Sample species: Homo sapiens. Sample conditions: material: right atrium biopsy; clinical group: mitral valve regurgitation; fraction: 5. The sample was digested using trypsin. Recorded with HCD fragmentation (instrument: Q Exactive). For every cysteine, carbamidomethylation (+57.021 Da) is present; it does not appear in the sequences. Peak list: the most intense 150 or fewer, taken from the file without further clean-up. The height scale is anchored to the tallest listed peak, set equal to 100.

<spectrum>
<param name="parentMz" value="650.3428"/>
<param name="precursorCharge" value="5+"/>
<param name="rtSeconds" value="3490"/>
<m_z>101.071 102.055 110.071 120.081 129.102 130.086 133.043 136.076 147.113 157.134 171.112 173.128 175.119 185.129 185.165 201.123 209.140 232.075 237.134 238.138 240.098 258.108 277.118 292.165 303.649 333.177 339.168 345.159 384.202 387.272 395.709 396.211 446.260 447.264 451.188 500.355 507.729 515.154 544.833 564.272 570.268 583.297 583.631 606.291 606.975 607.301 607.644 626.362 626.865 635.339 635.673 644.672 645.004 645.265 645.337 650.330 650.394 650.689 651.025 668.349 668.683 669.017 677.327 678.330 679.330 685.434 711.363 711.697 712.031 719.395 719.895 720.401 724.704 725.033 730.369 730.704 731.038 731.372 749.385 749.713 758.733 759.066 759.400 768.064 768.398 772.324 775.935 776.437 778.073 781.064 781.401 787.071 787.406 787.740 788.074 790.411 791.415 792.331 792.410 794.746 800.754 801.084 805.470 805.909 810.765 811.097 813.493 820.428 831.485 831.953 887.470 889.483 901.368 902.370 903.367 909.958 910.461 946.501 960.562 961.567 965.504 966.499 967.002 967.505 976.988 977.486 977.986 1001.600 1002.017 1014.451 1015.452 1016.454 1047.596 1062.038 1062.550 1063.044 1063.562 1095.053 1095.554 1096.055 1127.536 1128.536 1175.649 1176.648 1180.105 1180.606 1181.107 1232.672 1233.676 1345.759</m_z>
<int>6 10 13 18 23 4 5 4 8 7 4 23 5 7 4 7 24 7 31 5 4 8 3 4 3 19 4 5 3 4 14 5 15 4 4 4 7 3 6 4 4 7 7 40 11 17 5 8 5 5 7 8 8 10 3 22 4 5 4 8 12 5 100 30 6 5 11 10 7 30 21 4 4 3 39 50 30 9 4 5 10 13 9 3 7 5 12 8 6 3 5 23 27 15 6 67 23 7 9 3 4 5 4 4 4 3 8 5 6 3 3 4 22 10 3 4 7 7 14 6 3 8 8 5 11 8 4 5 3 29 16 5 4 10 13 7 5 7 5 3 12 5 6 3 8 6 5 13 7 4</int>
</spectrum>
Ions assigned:
y(1) +K: 147.113
y(3) +GE: 333.177
y(4) +I: 446.260
y(5) +C: 606.291
y(5)^2: 303.649
y(6) +A: 677.327
y(6)^2: 339.168
y(7) +I: 790.411
y(7)^2: 395.709
y(8) +V: 889.483
y(9) +G: 946.501
b(2) +HV: 237.134
b(3) +F: 384.202
b(5) +GE: 570.268
b(7) +SD: 772.324
b(8) +E: 901.368
b(8)^2: 451.188
b(9) +L: 1014.451
b(9)^2: 507.729
b(10) +I: 1127.536
b(10)^2: 564.272
b(15)^2: 805.909
b(16)^3 +H: 583.297
b(17)^2 +A: 909.958
b(17)^3: 606.975
b(18)^2 +L: 966.499
b(18)^3: 644.672
b(19)^2 +A: 1002.017
b(19)^3: 668.349
b(20)^3 +E: 711.363
b(21)^2 +G: 1095.053
b(21)^3: 730.369
b(22)^3 +L: 768.064
b(23)^2 +G: 1180.105
b(23)^3: 787.071
y(1)-H2O: 129.102
y(1)-NH3: 130.086
a(2): 209.140
internal AL-CO: 157.134
internal IG: 171.112
internal AL: 185.129
internal AC: 232.075
internal AEG-H2O: 240.098
internal AEG: 258.108
internal IAC: 345.159
Imm-Q: 101.071
Imm-E: 102.055
Imm-H: 110.071
Imm-F: 120.081
Imm-C(cam): 133.043
b(2)+i: 238.138
y(7)^2+i: 396.211
y(4)+i: 447.264
b(16)^3+i: 583.631
b(18)^3+i: 645.004
b(18)^3+2i: 645.337
b(19)^3+i: 668.683
b(19)^3+2i: 669.017
y(6)+i: 678.330
y(6)+2i: 679.330
b(20)^3+i: 711.697
b(20)^3+2i: 712.031
b(21)^3+i: 730.704
b(21)^3+2i: 731.038
b(21)^3+3i: 731.372
b(22)^3+i: 768.398
b(23)^3+i: 787.406
b(23)^3+2i: 787.740
b(23)^3+3i: 788.074
y(7)+i: 791.415
b(8)+i: 902.370
b(8)+2i: 903.367
b(17)^2+i: 910.461
b(18)^2+i: 967.002
b(18)^2+2i: 967.505
b(9)+i: 1015.452
b(9)+2i: 1016.454
b(21)^2+i: 1095.554
b(21)^2+2i: 1096.055
b(10)+i: 1128.536
b(23)^2+i: 1180.606
b(23)^2+2i: 1181.107
Possible peptides:
1) HVFGESDELIGQKVAHALAEGLGVIACIGEK, 99%
Chemical formula: C143H231N39O45S
Precursor error: +2.1 ppm
Intensity explained: 68%
Bond coverage: 22 of 30
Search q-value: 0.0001
Protein match: Triosephosphate isomerase (TPI1, P60174)
Location: 101-131
Protein's organism: Homo sapiens